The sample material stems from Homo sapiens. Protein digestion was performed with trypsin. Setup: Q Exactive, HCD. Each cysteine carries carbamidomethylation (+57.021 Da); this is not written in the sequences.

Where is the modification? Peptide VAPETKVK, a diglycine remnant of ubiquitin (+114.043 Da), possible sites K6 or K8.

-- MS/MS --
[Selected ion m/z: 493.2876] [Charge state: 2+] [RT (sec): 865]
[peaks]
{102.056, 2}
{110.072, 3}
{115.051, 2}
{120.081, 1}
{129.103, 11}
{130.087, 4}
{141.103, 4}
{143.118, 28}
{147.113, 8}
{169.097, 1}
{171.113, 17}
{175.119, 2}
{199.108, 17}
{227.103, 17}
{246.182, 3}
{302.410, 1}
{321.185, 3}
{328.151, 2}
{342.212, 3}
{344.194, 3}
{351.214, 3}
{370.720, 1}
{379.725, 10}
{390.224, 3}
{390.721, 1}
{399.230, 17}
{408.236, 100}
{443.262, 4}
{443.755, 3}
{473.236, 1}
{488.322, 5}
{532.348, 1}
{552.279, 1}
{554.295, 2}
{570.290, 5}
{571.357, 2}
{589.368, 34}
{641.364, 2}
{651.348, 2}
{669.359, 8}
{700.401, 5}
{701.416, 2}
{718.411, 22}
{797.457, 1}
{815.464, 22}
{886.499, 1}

The modification sits at K6, so the peptide is VAPETK[GG]VK. Modification at K6 explains y1 at 147.113 and y2 at 246.182; modification at K8 does not.

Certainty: 99%
Identified fragments: 147.11 (y1), 246.18 (y2), 488.32 (y3), 589.37 (y4), 718.41 (y5), 815.46 (y6), 408.24 (y6^2+), 886.50 (y7), 443.76 (y7^2+), 171.11 (b2), 129.10 (y1-H2O), 130.09 (y1-NH3), 571.36 (y4-H2O), 700.40 (y5-H2O), 797.46 (y6-H2O), 399.23 (y6-H2O^2+), 143.12 (a2), 141.10 (internal-AP-CO), 169.10 (internal-AP), 199.11 (internal-PE-CO), 227.10 (internal-PE), 328.15 (internal-PET), 342.21 (internal-K[GG]V), 344.19 (internal-TK[GG]), 443.26 (internal-TK[GG]V), 473.24 (internal-ETK[GG]), 570.29 (internal-PETK[GG]), 669.36 (internal-PETK[GG]V), 102.06 (immonium E)